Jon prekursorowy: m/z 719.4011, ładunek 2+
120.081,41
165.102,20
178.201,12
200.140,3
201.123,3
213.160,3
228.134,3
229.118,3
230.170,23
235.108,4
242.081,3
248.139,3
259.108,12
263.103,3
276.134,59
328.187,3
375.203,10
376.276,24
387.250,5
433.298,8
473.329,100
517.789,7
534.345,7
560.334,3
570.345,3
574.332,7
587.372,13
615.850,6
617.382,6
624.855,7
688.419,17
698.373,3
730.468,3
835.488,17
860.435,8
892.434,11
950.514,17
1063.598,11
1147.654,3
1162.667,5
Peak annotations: {"Imm-F": 120.081, "int(QV-CO)": 200.140, "int(LD-CO)": 201.123, "int(VL)": 213.160, "int(QV)": 228.134, "int(LD)": 229.118, "intact tag": 230.170, "int(DF-CO)": 235.108, "a2": 248.139, "b2-NH3": 259.108, "int(DF)": 263.103, "b2": 276.134, "int(VLD)": 328.187, "b3": 375.203, "y1": 376.276, "y2": 473.329, "y3-NH3": 570.345, "y3": 587.372, "y4": 688.419, "y5": 835.488, "y6": 950.514, "y7": 1063.598, "y8": 1162.667}
Candidates:
* FQVLDFTNPK[TMT6plex] (almost certain, 99%)
PTMs: a TMT 6/10/11-plex tag on K10; Formula: C65[13C]4H105N14[15N]O18; Theoretical neutral mass: 1436.7867 Da; Precursor error: +0.7 ppm; Matched intensity: 76%; Cleavages seen: 8 of 9; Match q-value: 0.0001; Protein's organism: Mus musculus; Measured neutral mass: 1436.788 Da; Residues the ladder does not order: F1-Q2

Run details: Source species: Mus musculus. The sample: run type: fraction series; material: liver; genotype: Hlcs floxed; time: 24 h fasted; tmt mix: eGFP-injected control and iCre-injected Hlcs liver knockout; fraction: 6. Proteins were subjected to digestion with trypsin. Instrument: Orbitrap Fusion Lumos (fragmentation by HCD).